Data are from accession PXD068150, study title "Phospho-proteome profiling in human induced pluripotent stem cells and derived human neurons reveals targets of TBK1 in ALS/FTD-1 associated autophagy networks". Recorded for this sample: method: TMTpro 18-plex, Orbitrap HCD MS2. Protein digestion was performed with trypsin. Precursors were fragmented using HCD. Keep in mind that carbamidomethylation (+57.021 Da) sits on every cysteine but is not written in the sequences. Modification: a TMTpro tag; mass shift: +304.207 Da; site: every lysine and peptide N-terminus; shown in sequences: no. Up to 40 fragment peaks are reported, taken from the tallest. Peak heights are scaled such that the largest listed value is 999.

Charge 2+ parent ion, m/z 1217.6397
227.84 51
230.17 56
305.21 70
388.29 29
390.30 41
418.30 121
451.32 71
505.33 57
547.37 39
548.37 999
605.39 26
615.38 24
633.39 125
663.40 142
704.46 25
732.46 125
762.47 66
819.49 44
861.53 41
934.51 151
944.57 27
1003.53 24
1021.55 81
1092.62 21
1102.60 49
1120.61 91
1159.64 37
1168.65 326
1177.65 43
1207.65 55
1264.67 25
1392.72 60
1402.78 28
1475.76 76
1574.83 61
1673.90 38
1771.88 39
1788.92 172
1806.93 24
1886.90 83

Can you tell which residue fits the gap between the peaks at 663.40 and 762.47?
They sit 99.07 apart, and that matches valine (V) (residue mass 99.07).

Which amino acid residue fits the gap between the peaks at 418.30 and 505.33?
The interval measures 87.03 and matches serine (S), residue mass 87.03.

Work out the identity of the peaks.
451.32 = y1 +K, 548.37 = y2 +P, 663.40 = y3 +D, 762.47 = y4 +V, 861.53 = y5 +V, 418.30 = b1 +L, 505.33 = b2 +S, 633.39 = b3 +Q, 732.46 = b4 +V, 819.49 = b5 +S, 934.51 = b6 +D, 1021.55 = b7 +S, 1120.61 = b8 +V, 1207.65 = b9 +S, 1264.67 = b10 +G, 1392.72 = b11 +Q, 1771.88 = b14 +T(+79.97)VV, 1886.90 = b15 +D, 944.57 = y6-H3PO4, 1402.78 = y11-H3PO4, 615.38 = b3-H2O, 1003.53 = b7-H2O, 1102.60 = b8-H2O, 1475.76 = b12-H3PO4, 1574.83 = b13-H3PO4, 1673.90 = b14-H3PO4, 1788.92 = b15-H3PO4, 390.30 = a1, 605.39 = a3, 704.46 = a4, 1092.62 = a8, 1168.65 = prec-H3PO4 2+, 305.21 = cleaved tag

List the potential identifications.
- LSQVSDSVSGQT(+79.97)VVDPK, probability 99%

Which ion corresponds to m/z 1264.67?
At m/z 1264.67: b10, corresponding to the first 10 residues (LSQVSDSVSG), charge 1+.

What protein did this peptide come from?
Pre-mRNA-processing factor 6 (PRPF6, O94906), residues 255 to 271.